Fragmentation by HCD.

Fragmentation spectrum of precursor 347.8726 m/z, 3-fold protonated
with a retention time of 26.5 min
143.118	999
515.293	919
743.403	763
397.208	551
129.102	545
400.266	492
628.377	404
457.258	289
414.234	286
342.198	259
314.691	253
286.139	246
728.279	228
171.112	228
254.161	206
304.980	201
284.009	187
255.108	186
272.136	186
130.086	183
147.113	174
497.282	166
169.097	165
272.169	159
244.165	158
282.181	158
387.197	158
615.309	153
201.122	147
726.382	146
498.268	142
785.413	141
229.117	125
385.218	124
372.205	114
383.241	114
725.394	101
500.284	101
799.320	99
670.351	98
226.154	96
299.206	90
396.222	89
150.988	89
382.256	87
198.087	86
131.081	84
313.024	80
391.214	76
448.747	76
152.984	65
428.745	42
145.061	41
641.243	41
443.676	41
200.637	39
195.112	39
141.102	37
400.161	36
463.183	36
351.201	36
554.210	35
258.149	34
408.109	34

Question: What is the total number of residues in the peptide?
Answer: Its length is 9 residues.

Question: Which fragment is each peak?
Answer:
m/z 147.113: y1
m/z 244.165: y2
m/z 400.266: y3
m/z 200.637: y3²⁺
m/z 515.293: y4
m/z 258.149: y4²⁺
m/z 628.377: y5
m/z 314.691: y5²⁺
m/z 743.403: y6
m/z 372.205: y6²⁺
m/z 428.745: y7²⁺
m/z 457.258: y8²⁺
m/z 299.206: b3
m/z 414.234: b4
m/z 129.102: y1-H2O
m/z 130.086: y1-NH3
m/z 226.154: y2-H2O
m/z 382.256: y3-H2O
m/z 383.241: y3-NH3
m/z 497.282: y4-H2O
m/z 498.268: y4-NH3
m/z 725.394: y6-H2O
m/z 726.382: y6-NH3
m/z 448.747: y8-NH3²⁺
m/z 169.097: b2-NH3
m/z 282.181: b3-NH3
m/z 141.102: b3-H2O²⁺
m/z 396.222: b4-H2O
m/z 397.208: b4-NH3
m/z 391.214: b7-NH3²⁺
m/z 342.198: parent-NH3³⁺
m/z 143.118: int GL-CO
m/z 171.112: int GL
m/z 201.122: int LD-CO
m/z 229.117: int LD
m/z 254.161: int RP
m/z 272.136: int DR
m/z 286.139: int GLD
m/z 385.218: int LDR

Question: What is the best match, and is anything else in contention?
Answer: KGLDLDRPK
How sure: 99%

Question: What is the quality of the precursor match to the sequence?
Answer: The error is -1.8 ppm, given a calculated m/z of 347.8732.

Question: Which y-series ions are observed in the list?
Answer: y1, y2, y3, y4, y5, y6, y7 and y8.

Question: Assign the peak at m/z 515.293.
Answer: m/z 515.293, ion y4, the last 4 residues (DRPK), charge 1+.